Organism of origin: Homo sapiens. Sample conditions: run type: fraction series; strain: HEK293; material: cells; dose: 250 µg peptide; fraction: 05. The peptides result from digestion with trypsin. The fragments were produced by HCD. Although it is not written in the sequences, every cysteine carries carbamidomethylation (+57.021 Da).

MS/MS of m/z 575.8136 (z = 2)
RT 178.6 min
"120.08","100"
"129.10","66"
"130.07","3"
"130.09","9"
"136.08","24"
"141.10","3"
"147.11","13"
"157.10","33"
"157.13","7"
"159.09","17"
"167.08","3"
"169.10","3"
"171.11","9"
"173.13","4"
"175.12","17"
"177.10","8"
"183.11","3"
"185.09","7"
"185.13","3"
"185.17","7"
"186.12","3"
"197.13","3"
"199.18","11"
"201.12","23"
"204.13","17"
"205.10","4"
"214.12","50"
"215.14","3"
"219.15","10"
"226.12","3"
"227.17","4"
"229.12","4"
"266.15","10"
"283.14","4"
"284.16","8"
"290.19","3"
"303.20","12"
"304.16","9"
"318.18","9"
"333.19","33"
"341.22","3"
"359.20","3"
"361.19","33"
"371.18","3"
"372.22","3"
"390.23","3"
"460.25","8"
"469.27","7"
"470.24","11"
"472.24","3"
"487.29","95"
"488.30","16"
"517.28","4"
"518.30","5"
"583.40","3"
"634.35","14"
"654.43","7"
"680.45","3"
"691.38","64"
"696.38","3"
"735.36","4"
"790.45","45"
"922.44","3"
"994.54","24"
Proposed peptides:
1) (carb)-IGFVGFPSVGK | confident
Modifications: carbamylation on the N-terminus | Theoretical neutral mass: 1149.6182 Da | Precursor mass error: -4.9 ppm | Bond coverage: 10 of 10 | Organism: Homo sapiens | Precursor neutral mass: 1149.613 Da
Interpreted peaks:
- Imm-F, 120.08
- a1, 129.10
- y1-17, 130.09
- y1, 147.11
- b1, 157.10
- int PS-18, 167.08
- int GF-28, 177.10
- int PS, 185.09
- a2, 186.12
- y2, 204.13
- int GF, 205.10
- b2, 214.12
- int PSV-18, 266.15
- int PSV, 284.16
- y3, 303.20
- int GFV, 304.16
- a3, 333.19
- b3, 361.19
- y4-18, 372.22
- y4, 390.23
- b4, 460.25
- y5-18, 469.27
- y5, 487.29
- b5, 517.28
- y6, 634.35
- y7, 691.38
- y8, 790.45
- y10, 994.54